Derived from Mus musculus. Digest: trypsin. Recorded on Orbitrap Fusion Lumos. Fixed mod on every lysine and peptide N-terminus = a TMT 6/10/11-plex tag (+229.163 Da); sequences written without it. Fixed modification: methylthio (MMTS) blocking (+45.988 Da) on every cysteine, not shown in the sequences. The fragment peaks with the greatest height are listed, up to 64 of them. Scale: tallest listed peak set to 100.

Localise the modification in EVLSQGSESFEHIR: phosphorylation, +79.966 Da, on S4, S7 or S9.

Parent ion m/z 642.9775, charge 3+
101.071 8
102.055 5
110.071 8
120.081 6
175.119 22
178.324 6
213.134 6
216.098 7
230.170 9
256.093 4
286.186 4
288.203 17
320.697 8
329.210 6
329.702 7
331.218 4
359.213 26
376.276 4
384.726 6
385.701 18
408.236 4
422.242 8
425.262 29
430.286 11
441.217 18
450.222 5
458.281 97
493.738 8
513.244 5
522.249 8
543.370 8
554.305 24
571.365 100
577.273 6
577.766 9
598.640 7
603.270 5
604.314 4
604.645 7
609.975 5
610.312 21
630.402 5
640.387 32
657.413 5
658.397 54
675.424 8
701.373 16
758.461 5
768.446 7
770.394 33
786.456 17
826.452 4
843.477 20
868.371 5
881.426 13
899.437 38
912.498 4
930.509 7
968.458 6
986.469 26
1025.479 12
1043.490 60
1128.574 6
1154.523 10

Localized to S9: EVLSQGSES(+79.97)FEHIR. y6 at 868.371 and b7 at 930.509 can be explained by S9 but not by S7. Judged by b4 at 658.397, b5 at 786.456 and b6 at 843.477, the fit is to S9 and not to S4.

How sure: 99%
Identified fragments: 571.365 -> b3, 458.281 -> b2, 1043.490 -> y9-H3PO4, 658.397 -> b4, 899.437 -> y7-H3PO4, 770.394 -> y6-H3PO4, 640.387 -> b4-H2O, 425.262 -> y3, 986.469 -> y8-H3PO4, 359.213 -> b1, 554.305 -> y4, 175.119 -> y1, 610.312 -> prec-H3PO4³⁺, 843.477 -> b6, 385.701 -> y6-H3PO4²⁺, 786.456 -> b5, 288.203 -> y2, 701.373 -> y5, 430.286 -> a2, 230.170 -> cleaved tag, 493.738 -> y8-H3PO4²⁺, 101.071 -> imm Q, 543.370 -> a3, 522.249 -> y9-H3PO4²⁺, 110.071 -> imm H, 930.509 -> b7, 768.446 -> b5-H2O, 216.098 -> int. SQ, 213.134 -> y3²⁺, 1128.574 -> b9-H3PO4, 120.081 -> imm F, 758.461 -> a5, 868.371 -> y6, 630.402 -> a4, 102.055 -> imm E, 450.222 -> y7-H3PO4²⁺, 331.218 -> a1, 912.498 -> b7-H2O, 408.236 -> y3-NH3, 826.452 -> b6-NH3